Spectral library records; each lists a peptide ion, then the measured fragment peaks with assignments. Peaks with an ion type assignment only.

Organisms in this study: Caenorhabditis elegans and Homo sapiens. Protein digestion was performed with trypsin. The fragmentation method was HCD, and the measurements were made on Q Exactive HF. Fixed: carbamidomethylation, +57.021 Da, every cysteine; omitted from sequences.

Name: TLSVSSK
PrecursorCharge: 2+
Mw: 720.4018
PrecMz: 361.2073
peakList:
  60.045: 2  # S immonium
  72.081: 18  # V immonium
  74.060: 13  # a1
  84.081: 12  # K-NH3 immonium
  86.096: 19  # L/I immonium
  101.107: 2  # K immonium
  129.102: 21  # y1-H2O
  130.086: 13  # y1-NH3
  147.113: 46  # y1
  159.113: 17  # SV-CO internal
  173.128: 1  # LS-CO internal
  187.107: 19  # SV internal
  187.144: 100  # a2
  201.123: 1  # LS internal
  215.139: 16  # b2
  216.134: 3  # y2-H2O
  234.144: 8  # y2
  256.128: 1  # SVS-H2O internal
  274.139: 2  # SVS internal
  303.166: 2  # y3-H2O
  321.176: 17  # y3
  420.245: 3  # y4
  489.261: 1  # y5-H2O
  507.276: 17  # y5
Conf.: probable, 95%

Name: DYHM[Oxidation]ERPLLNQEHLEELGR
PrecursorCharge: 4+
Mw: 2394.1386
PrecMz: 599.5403
peakList:
  175.119: 34  # y1
  183.149: 23  # PL-CO internal
  211.142: 7  # PL internal
  215.114: 10  # y2-NH3
  215.138: 19  # LE-CO internal
  223.156: 7  # HL-CO internal
  232.140: 11  # y2
  243.134: 11  # LE internal
  251.102: 91  # a2
  251.149: 10  # HL internal
  301.128: 15  # YH internal
  345.224: 30  # y3
  398.151: 12  # b3-H2O
  416.155: 27  # b3
  427.227: 11  # y7^2
  474.268: 47  # y4
  585.295: 10  # y5-H2O
  603.307: 100  # y5
  707.332: 21  # b11^2
  716.394: 77  # y6
  853.450: 32  # y7
Conf.: secure, 99%

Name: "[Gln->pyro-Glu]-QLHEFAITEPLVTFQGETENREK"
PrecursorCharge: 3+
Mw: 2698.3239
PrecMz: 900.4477
peakList:
  197.129: 25  # a2
  201.123: 23  # VT internal
  211.144: 41  # PL internal
  215.139: 17  # IT internal
  221.129: 18  # TF-CO internal
  231.099: 26  # TE internal
  249.124: 25  # TF internal
  310.210: 20  # PLV internal
  334.187: 21  # a3
  348.156: 20  # EFA internal
  362.181: 66  # b3
  491.224: 83  # b4
  546.301: 29  # y4
  638.290: 64  # b5
  709.330: 89  # b6
  776.386: 21  # y6
  822.410: 36  # b7
  824.417: 34  # y14^2
  905.431: 100  # y7
  962.447: 99  # y8
  1034.488: 66  # b9-H2O
  1052.502: 53  # b9
  1073.494: 28  # y9-NH3
  1090.514: 41  # y9
  1237.577: 47  # y10
  1321.608: 24  # y11-NH3
  1338.635: 82  # y11
  1647.838: 27  # y14
Conf.: secure, 99%

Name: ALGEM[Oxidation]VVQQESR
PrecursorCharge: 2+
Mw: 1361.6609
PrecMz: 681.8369
peakList:
  101.071: 92  # Q immonium
  102.055: 26  # E immonium
  157.134: 69  # a2
  175.118: 40  # y1
  185.128: 51  # b2
  242.148: 20  # b3
  262.150: 35  # y2
  334.105: 43  # GEM[Oxidation] internal
  519.252: 24  # y4
  647.312: 69  # y5
  746.376: 100  # y6
  845.445: 58  # y7
  928.488: 44  # y8-CH4SO
  992.489: 22  # y8
  1114.553: 25  # y10-CH4SO
Conf.: secure, 99%